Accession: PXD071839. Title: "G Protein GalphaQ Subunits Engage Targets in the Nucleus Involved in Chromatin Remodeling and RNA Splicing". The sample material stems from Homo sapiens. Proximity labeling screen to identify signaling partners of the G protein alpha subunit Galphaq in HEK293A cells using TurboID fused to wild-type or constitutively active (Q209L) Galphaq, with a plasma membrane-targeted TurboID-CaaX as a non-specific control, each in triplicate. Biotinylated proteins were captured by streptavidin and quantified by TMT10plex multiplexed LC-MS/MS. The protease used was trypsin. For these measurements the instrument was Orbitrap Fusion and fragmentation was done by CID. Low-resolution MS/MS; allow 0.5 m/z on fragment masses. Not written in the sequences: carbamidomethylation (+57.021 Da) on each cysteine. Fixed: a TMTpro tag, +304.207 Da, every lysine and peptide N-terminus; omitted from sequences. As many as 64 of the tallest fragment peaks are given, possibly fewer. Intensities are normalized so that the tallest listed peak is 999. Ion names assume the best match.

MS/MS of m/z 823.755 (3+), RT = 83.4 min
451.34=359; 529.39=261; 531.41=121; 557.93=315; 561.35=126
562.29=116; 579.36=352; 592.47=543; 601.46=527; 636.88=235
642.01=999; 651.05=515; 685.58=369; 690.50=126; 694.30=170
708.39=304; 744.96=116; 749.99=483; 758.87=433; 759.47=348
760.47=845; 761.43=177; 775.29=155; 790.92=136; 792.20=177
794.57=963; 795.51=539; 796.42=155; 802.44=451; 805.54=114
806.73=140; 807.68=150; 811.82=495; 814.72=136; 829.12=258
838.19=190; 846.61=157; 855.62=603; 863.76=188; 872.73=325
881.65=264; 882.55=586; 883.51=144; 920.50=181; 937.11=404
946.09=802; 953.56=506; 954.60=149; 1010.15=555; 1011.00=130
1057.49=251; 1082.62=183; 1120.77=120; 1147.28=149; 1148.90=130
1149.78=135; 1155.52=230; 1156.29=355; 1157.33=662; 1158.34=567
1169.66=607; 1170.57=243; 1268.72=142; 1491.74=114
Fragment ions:
y1+ +K: 451.34
y2+ +Q: 579.36
y3+ +E: 708.39
y4+ +S: 795.51
y5+ +S: 882.55
y6+ +A: 953.56
y7+ +E: 1082.62
y8+ +S: 1169.66
y9+ +V: 1268.72
y12++ +HGS: 775.29
y13++ +C: 855.62
b2+ +LI: 531.41
b4+ +ND: 760.47
b5+ +C: 920.50
b6+ +H: 1057.49
b6++: 529.39
b7++ +G: 557.93
b8++ +S: 601.46
b9++ +V: 651.05
b10++ +S: 694.30
b11++ +E: 758.87
b12++ +A: 794.57
b13++ +S: 838.19
b14++ +S: 881.65
b15++ +E: 946.09
b16++ +Q: 1010.15
y2-H2O+: 561.35
y3-H2O+: 690.50
y13-H2O++: 846.61
b8-H2O++: 592.47
b9-H2O++: 642.01
b13-H2O++: 829.12
b15-H2O++: 937.11
b4+ iso1: 761.43
y4+ iso1: 796.42
y5+ iso1: 883.51
y6+ iso1: 954.60
y8+ iso1: 1170.57
Peptide matches:
1) LINDCHGSVSEASSEQK (99%)
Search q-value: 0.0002 | From protein: Lipopolysaccharide-responsive and beige-like anchor protein (LRBA, P50851) | Location: 1224-1240 | Taxon: Homo sapiens | Neutral mass: 2468.243 Da | Order not shown by the fragments: L1-I2, N3-D4